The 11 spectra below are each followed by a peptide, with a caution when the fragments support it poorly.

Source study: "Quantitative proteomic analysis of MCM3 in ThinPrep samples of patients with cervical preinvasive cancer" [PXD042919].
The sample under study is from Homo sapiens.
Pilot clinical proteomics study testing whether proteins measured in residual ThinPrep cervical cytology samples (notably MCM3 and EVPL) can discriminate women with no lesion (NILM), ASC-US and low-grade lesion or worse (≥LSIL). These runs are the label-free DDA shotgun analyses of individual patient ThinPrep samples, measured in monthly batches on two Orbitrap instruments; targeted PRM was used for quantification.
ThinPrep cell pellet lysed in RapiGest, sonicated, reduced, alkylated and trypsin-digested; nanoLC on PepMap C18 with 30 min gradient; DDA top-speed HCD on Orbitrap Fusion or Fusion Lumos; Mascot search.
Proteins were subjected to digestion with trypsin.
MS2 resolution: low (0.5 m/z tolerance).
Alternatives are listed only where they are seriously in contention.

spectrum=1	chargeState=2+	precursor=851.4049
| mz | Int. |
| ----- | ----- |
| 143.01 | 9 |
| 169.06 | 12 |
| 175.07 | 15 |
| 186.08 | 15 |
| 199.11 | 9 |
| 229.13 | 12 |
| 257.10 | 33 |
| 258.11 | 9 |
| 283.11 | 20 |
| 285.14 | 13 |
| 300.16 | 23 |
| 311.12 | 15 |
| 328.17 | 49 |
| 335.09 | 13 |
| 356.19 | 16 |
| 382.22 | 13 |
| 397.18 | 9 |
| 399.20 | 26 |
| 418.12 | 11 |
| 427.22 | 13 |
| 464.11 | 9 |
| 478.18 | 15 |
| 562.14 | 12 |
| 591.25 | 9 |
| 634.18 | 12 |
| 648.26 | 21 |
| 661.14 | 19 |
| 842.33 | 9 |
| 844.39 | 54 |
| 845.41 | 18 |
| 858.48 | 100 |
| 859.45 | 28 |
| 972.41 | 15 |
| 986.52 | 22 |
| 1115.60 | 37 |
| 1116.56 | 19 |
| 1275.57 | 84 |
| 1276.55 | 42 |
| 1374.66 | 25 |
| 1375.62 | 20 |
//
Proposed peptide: AAGGAVC[Carbamidomethyl]EQPLGLE[Methyl]C[Carbamidomethyl]R (prob. 80%); else AAGGAVC[Carbamidomethyl]E[Methyl]QPLGLEC[Carbamidomethyl]R (prob. 5%)
Positional isomers that this scan does not fully resolve.
Observed mass: 1700.795 Da
Peak labels (first sequence):
  143.01 b2
  175.07 y1
  229.13 a4
  257.10 b4
  300.16 a5
  311.12 b5-NH3
  328.17 b5
  335.09 y2
  399.20 a6
  427.22 b6
  478.18 y3
  591.25 y4
  648.26 y5
  842.33 parent-H2O 2+
  844.39 b9
  845.41 b9 isotope
  858.48 y7
  859.45 y7 isotope
  986.52 y8
  1115.60 y9
  1116.56 y9 isotope
  1275.57 y10
  1276.55 y10 isotope
  1374.66 y11
  1375.62 y11 isotope

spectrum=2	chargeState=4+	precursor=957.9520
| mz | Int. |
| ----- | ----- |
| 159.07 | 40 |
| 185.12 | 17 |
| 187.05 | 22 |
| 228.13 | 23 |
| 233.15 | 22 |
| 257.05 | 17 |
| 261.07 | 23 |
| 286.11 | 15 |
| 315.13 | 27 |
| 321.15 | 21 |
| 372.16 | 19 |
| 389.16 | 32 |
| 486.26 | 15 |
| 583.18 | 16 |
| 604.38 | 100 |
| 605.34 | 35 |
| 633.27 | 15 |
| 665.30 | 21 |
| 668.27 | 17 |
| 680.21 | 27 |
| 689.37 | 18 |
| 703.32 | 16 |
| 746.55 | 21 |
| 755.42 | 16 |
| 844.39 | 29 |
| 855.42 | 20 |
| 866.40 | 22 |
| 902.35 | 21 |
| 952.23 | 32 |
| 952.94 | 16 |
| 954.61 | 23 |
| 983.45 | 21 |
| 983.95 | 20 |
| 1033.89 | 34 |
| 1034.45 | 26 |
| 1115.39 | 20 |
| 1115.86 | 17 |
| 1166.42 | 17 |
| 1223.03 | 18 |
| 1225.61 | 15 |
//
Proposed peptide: MEQPIKVTEWQQTYTYDSGIHSGANTC[Carbamidomethyl]VPSVSSK (prob. 90%)
Observed mass: 3827.779 Da
Peak labels:
  159.07 imm. W
  233.15 a2
  261.07 b2
  321.15 y3
  372.16 b3-NH3
  389.16 b3
  486.26 b4
  604.38 y6
  605.34 y6 isotope
  703.32 y7
  844.39 y17 2+
  902.35 y18 2+
  983.45 y19 2+
  1033.89 y20 2+
  1115.86 y21 2+
  1166.42 y22 2+
  1225.61 b10-NH3

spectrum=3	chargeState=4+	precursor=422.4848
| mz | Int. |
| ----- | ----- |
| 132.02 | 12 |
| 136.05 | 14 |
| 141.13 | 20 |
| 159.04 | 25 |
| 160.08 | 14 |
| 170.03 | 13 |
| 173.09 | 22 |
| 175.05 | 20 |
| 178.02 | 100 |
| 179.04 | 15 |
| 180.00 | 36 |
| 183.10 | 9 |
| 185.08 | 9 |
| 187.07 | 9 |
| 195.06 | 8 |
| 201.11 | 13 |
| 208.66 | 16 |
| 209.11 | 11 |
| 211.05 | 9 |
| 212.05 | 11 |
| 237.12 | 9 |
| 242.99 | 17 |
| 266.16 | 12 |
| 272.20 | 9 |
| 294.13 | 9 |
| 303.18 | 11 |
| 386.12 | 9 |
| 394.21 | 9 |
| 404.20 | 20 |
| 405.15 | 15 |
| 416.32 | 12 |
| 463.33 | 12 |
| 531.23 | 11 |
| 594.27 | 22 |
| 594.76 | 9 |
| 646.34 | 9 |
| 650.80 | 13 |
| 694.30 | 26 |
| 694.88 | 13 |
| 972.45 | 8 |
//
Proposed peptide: no reliable match
Observed mass: 1685.910 Da

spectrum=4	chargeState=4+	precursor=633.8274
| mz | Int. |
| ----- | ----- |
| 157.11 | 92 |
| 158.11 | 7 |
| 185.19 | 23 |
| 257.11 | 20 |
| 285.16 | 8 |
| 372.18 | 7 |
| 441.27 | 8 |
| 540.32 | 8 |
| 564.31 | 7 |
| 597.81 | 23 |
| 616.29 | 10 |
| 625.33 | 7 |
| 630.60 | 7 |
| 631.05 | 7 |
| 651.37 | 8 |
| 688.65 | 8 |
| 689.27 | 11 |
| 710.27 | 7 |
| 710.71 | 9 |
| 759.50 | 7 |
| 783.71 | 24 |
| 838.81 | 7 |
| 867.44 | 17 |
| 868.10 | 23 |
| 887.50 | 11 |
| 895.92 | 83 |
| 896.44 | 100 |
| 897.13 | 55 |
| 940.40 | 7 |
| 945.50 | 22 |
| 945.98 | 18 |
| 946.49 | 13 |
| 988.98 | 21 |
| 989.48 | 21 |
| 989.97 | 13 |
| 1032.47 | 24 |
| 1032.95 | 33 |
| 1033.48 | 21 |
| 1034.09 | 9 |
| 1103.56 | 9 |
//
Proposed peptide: unknown
Observed mass: 2531.280 Da

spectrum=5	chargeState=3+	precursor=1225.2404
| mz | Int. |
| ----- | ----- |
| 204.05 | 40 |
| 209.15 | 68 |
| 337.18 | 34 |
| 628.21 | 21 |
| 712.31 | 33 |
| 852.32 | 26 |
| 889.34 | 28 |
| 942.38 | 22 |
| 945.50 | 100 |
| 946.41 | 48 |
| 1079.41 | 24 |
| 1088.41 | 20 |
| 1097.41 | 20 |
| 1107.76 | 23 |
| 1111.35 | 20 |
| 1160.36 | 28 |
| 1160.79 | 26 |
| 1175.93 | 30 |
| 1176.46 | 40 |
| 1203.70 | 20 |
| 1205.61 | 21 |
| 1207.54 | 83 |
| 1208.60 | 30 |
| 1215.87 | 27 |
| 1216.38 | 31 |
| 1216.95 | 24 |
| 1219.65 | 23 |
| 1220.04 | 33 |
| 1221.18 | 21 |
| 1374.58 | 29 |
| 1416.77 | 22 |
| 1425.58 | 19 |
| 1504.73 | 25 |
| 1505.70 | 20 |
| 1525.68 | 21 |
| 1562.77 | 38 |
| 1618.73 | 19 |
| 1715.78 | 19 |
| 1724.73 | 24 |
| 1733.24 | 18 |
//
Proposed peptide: AHQTGETVTGSGTQTQAGATQTVEQDSSHQTGRTSK as its M+1 isotope (prob. 45%); else AHQTGETVTGSGTQTQ[Deamidated]AGATQTVEQDSSHQTGRTSK (prob. 15%); else AHQTGETVTGSGTQ[Deamidated]TQAGATQTVEQDSSHQTGRTSK (prob. 10%); else AHQTGETVTGSGTQTQAGATQTVEQ[Deamidated]DSSHQTGRTSK (prob. 5%)
Observed mass: 3672.699 Da (M+1 peak)
Peak labels (first sequence):
  209.15 b2
  337.18 b3
  945.50 y17 2+
  1079.41 y32 3+
  1088.41 y10
  1176.46 b35 3+
  1203.70 y11
  1374.58 y27 2+
  1425.58 y28 2+
  1525.68 y30 2+
  1618.73 y32 2+
  1733.24 y34 2+

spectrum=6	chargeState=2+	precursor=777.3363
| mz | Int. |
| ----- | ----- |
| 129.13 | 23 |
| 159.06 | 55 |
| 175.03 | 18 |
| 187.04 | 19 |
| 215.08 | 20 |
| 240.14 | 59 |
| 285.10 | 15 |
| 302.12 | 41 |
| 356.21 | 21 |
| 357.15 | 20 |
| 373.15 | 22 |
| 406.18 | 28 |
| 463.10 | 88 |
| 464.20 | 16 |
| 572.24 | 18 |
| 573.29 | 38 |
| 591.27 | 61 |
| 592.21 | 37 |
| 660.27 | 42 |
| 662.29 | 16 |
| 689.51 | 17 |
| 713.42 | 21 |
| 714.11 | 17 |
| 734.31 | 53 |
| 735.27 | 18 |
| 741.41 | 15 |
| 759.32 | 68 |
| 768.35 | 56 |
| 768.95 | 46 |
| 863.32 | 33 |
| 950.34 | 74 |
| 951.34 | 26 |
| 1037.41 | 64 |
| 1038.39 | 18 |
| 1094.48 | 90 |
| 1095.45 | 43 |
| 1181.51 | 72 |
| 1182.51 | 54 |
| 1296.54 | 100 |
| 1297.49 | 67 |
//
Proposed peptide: ASVDSGSSEE[Methyl]QGGSSR (prob. 85%); else ASVDSGSSE[Methyl]EQGGSSR (prob. 5%)
Positional isomers that this scan does not fully resolve.
Observed mass: 1552.658 Da
Peak labels (first sequence):
  159.06 b2
  175.03 y1
  240.14 b3-H2O
  373.15 b4
  406.18 y4
  463.10 y5
  464.20 y5 isotope
  573.29 y6-H2O
  591.27 y6
  689.51 y14-H2O 2+
  734.31 y7
  735.27 y7 isotope
  768.35 parent-H2O 2+
  863.32 y8
  950.34 y9
  951.34 y9 isotope
  1037.41 y10
  1038.39 y10 isotope
  1094.48 y11
  1095.45 y11 isotope
  1181.51 y12
  1182.51 y12 isotope
  1296.54 y13
  1297.49 y13 isotope

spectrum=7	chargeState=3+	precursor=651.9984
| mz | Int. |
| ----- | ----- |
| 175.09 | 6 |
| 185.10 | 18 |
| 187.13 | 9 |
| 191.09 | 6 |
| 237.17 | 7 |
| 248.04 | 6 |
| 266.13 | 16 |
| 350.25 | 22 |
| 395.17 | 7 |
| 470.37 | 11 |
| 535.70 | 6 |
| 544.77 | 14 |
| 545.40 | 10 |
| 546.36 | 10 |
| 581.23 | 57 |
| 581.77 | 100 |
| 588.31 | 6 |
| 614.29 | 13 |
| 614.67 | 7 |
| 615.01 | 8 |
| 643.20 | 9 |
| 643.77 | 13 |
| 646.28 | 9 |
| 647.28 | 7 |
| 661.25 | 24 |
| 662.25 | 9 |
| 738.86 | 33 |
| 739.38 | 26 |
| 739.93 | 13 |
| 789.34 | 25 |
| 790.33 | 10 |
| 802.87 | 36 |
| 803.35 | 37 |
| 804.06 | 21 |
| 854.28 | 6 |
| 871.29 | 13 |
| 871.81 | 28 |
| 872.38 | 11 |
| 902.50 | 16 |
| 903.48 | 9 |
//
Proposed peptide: IVHKGDEC[Carbamidomethyl]ILKDNNE[Methyl]R (prob. 80%)
Observed mass: 1952.973 Da
Peak labels:
  175.09 y1
  185.10 a2
  350.25 b3
  395.17 y6 2+
  470.37 b8 2+ or b12 3+
  535.70 y13 3+
  581.77 y14 3+
  588.31 y9 2+
  614.67 y15 3+
  646.28 parent-H2O 3+
  661.25 y5
  662.25 y5 isotope
  738.86 y12 2+
  789.34 y6
  790.33 y6 isotope
  803.35 y13 2+
  871.81 y14 2+
  902.50 y7
  903.48 y7 isotope

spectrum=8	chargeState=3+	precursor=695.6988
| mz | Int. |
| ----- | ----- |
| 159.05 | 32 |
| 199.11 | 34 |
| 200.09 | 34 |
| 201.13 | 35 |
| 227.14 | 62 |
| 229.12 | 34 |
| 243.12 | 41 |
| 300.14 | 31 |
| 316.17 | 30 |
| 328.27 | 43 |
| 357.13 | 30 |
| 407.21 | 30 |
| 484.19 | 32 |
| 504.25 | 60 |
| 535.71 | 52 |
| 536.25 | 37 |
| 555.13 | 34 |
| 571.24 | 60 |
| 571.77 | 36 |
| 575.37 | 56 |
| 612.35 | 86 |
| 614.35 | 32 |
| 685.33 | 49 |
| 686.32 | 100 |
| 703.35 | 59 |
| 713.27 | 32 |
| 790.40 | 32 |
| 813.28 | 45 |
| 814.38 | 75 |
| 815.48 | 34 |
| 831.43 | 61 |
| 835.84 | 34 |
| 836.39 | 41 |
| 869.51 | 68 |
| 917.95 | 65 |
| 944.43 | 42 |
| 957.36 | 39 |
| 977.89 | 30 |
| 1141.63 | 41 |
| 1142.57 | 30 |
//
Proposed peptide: AVELEGDVEALRAQLGEQR as its M+2 isotope (prob. 65%)
Observed mass: 2084.075 Da (M+2 peak)
Peak labels:
  300.14 b3
  407.21 b8 2+
  535.71 y9 2+
  571.24 y10 2+
  685.33 y12 2+
  813.28 b8
  836.39 y15 2+
  957.36 y8
  1141.63 y10
  1142.57 y10 isotope

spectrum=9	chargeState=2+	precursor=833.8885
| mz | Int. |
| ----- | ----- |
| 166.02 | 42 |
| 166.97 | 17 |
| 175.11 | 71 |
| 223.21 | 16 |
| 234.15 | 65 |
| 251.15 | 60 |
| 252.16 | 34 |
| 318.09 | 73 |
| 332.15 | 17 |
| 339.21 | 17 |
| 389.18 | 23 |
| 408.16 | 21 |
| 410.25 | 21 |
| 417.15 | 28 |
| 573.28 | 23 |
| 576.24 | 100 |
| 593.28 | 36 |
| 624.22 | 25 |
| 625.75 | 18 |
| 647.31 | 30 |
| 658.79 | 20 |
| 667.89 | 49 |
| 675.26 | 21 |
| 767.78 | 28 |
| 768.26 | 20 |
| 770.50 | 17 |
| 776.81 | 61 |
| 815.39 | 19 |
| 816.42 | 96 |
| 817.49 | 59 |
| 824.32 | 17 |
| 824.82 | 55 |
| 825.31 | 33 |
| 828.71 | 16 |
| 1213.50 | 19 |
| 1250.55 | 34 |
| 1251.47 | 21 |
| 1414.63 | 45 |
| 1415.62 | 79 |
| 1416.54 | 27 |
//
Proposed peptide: SDDVFSSSRHESVSK (prob. 75%)
Observed mass: 1665.762 Da
Peak labels:
  175.11 a2
  234.15 y2
  318.09 b3
  389.18 a4
  417.15 b4
  624.22 b11 2+
  625.75 y11 2+
  658.79 b12-H2O 2+
  667.89 b12 2+
  675.26 y12 2+
  824.82 parent-H2O 2+
  1250.55 y11
  1251.47 y11 isotope
  1415.62 b13-H2O
  1416.54 b13-H2O isotope

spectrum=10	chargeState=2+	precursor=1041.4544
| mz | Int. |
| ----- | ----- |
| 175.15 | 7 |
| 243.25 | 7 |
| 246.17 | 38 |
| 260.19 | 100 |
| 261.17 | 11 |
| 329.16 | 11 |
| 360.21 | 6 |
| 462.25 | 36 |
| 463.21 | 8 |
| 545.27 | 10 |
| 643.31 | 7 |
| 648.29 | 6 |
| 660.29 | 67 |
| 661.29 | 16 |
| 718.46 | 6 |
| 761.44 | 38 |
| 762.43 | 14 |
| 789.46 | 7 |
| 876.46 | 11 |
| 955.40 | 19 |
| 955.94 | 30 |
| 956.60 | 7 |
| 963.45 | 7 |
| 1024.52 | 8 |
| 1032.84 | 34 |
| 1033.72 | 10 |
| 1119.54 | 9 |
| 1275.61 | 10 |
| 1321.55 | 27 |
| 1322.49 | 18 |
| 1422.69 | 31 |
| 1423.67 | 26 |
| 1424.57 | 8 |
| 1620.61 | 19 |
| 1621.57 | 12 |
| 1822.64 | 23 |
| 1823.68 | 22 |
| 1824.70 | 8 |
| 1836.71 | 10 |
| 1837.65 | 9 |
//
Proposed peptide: GDRSEDFGVNEDLADSD[Methyl]AR (prob. 65%); else GDRSEDFGVNEDLADSDAR[Methyl] (prob. 20%)
Positional isomers that this scan does not fully resolve.
Observed mass: 2080.894 Da
Peak labels (first sequence):
  175.15 y1
  246.17 y2
  329.16 b3
  462.25 y4
  463.21 y4 isotope
  545.27 b5
  643.31 b6-NH3
  648.29 y6
  660.29 b6
  661.29 b6 isotope
  761.44 y7
  762.43 y7 isotope
  789.46 b7-H2O
  876.46 y8
  955.40 y17 2+
  963.45 b9
  1032.84 parent-H2O 2+
  1119.54 y10
  1275.61 y12
  1321.55 b12
  1322.49 b12 isotope
  1422.69 y13
  1423.67 y13 isotope
  1620.61 b15
  1621.57 b15 isotope
  1836.71 b17
  1837.65 b17 isotope

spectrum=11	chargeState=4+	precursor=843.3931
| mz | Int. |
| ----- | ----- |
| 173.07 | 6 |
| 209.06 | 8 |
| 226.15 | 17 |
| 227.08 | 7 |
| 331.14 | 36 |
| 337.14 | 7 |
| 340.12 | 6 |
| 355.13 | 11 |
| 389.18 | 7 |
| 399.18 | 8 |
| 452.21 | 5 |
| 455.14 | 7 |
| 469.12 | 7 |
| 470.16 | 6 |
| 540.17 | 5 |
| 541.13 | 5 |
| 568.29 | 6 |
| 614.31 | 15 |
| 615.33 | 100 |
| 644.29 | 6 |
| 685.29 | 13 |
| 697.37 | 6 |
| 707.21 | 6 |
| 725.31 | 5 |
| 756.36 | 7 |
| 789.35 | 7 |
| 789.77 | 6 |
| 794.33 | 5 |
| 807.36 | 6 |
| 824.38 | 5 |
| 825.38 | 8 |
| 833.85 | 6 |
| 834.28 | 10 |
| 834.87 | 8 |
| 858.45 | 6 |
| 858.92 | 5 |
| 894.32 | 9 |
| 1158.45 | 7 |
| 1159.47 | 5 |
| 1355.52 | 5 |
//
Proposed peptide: not identified
Observed mass: 3369.543 Da